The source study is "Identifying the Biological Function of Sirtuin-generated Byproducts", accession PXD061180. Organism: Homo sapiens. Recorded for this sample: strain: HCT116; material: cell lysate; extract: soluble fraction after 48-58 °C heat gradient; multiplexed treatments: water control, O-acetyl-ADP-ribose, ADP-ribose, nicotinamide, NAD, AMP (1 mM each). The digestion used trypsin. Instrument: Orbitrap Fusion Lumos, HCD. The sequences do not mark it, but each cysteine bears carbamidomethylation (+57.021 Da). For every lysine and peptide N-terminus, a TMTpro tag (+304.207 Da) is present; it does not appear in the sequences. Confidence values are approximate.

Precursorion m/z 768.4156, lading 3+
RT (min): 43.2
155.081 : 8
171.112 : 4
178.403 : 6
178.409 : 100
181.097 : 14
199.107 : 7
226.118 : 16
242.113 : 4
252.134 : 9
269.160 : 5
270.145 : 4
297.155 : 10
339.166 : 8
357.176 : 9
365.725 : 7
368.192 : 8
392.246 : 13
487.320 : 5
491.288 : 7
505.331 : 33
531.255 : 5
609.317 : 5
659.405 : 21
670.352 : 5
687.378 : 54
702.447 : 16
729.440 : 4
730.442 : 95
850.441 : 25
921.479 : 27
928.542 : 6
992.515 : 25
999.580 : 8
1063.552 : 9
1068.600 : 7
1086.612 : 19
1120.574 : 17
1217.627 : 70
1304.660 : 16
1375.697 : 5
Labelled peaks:
687.378,y_6
850.441,y_7
921.479,y_8
992.515,y_9
1063.552,y_10
1120.574,y_11
1217.627,y_12
609.317,y_12^2+
1304.660,y_13
1375.697,y_14
392.246,b_1
505.331,b_2
659.405,b_4
730.442,b_5
928.542,b_7
999.580,b_8
1086.612,b_9
670.352,y_6-NH3
487.320,b_2-H2O
1068.600,b_9-H2O
702.447,a_5
155.081,int. PG
171.112,int. PT-CO
181.097,int. PT-H2O
199.107,int. PT
226.118,int. PGA
242.113,int. SPG
252.134,int. APT-H2O
270.145,int. APT
297.155,int. PGAA
357.176,int. PTAS
368.192,int. PGAAA
531.255,int. PGAAAY
Proposed peptide: SLPGAPTASPGAAAYPSLTNR
Reliability: confident, 99%
Lower-ranked matches: none in contention
Mods: only the fixed ones | Precursor error: +0.3 ppm | Source protein: Aryl hydrocarbon receptor nuclear translocator (ARNT, P27540) | Protein's organism: Homo sapiens | Termini: one end was not made by the enzyme | Stretches of unproven order: P3-G4, P6-T7, P16-R21